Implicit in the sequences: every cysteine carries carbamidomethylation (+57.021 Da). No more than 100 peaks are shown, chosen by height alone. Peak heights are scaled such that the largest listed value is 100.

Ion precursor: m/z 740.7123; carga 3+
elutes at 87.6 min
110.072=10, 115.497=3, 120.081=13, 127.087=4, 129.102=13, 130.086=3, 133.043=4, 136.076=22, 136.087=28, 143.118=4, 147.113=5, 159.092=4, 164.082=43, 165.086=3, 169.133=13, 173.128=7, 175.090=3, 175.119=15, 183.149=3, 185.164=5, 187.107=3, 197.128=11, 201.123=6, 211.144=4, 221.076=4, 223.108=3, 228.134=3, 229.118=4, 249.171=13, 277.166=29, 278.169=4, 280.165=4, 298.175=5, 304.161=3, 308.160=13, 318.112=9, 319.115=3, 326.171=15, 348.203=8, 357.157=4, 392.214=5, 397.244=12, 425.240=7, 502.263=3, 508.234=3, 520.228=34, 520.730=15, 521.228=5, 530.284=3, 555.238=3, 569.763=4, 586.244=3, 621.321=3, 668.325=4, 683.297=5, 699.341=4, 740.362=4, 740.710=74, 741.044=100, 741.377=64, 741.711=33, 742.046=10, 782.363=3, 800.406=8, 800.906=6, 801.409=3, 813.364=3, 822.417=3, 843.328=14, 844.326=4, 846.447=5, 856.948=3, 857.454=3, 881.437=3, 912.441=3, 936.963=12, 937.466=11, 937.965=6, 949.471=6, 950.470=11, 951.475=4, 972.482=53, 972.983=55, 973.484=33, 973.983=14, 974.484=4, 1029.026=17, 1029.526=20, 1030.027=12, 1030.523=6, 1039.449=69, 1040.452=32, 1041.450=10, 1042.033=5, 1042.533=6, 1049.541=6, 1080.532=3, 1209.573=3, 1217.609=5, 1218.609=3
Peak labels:
y1+ 175.119
y10+ 1217.609
y13++ 800.406
y14++ 856.948
y15++ 936.963
y16++ 972.482
y17++ 1029.026
b1+ 164.082
b2+ 277.166
b3+ 348.203
b4+ 508.234
b5+ 621.321
b8++ 502.263
a1+ 136.087
a2+ 249.171
p+++ 740.710
H immonium 110.072
C(cam) immonium 133.043
W immonium 159.092
b1+ iso1 165.086
b2+ iso1 278.169
p+++ iso1 741.044
p+++ iso2 741.377
p+++ iso3 741.711
y13++ iso1 800.906
y13++ iso2 801.409
y14++ iso1 857.454
y15++ iso1 937.466
y15++ iso2 937.965
y16++ iso1 972.983
y16++ iso2 973.484
y16++ iso3 973.983
y17++ iso1 1029.526
y17++ iso2 1030.027
y17++ iso3 1030.523
y10+ iso1 1218.609
Hits:
  (+26.02)-HLACLPREPGLCTWQSLR (fair)

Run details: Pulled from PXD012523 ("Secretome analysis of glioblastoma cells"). Sample: Homo sapiens. Conditioned medium filtered and concentrated (10 kDa), ethanol-precipitated, trypsin in-solution digest, SPE desalting; 1 µg peptide on nano-RSLC C18 50 cm, 180 min gradient, Q Exactive Plus, DDA top15 HCD. Sample conditions: strain: LN308 glioblastoma cell line; material: conditioned medium (secretome); medium: serum-free DMEM; extract: ethanol-precipitated proteins, tryptic digest. The proteins had been digested by trypsin. Frag. method: HCD.